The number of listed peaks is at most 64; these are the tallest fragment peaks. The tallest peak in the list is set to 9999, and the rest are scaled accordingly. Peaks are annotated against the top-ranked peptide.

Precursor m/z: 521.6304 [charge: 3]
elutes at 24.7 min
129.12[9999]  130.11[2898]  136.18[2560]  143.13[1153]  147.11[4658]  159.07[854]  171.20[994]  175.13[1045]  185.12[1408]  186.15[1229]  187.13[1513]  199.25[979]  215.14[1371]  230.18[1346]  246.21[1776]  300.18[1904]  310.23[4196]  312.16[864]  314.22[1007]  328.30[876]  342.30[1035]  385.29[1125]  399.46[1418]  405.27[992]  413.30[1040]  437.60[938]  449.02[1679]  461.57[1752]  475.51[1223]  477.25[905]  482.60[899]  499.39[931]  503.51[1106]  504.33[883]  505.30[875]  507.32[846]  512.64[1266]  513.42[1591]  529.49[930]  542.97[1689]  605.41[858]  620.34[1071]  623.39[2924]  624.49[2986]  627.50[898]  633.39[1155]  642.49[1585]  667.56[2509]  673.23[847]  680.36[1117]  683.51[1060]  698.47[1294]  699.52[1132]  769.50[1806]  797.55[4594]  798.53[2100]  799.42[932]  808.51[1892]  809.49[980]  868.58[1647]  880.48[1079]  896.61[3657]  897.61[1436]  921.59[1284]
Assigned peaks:
  129.12 y1-H2O
  147.11 y1
  310.23 y2
  624.49 b6-H2O
  623.39 y5
  136.18 immonium Y
  667.56 y12++
  808.51 y7
  461.57 y8++
  642.49 b6
  230.18 b2
  921.59 y8
  809.49 y7 M+1
  627.50 b12++
  605.41 y5-H2O
ID: TKGELLLGKPTDYK
How sure: 0.99
Formula: C71H119N17O22
Precursor error: -1.4 ppm
Matched intensity: 38%
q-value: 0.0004
Source protein: Uncharacterized protein (A0A913XA20)
Location: 299-312
Protein's organism: Exaiptasia diaphana
Order not fixed by the main ion series: T1-K2, G3-L6, G8-K9, P10-D12

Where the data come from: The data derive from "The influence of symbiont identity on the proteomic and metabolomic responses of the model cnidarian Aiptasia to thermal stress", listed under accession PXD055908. Species sampled: Exaiptasia diaphana. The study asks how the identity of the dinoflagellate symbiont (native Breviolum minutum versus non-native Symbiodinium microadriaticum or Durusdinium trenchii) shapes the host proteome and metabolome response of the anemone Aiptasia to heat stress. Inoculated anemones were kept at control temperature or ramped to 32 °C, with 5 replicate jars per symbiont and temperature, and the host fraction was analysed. Recorded for this sample: material: host tissue fraction (symbionts removed). Enzyme used for proteolysis: trypsin. The instrument in this experiment was Orbitrap Fusion Lumos; ions were fragmented by HCD. MS2 resolution: low (0.5 m/z tolerance).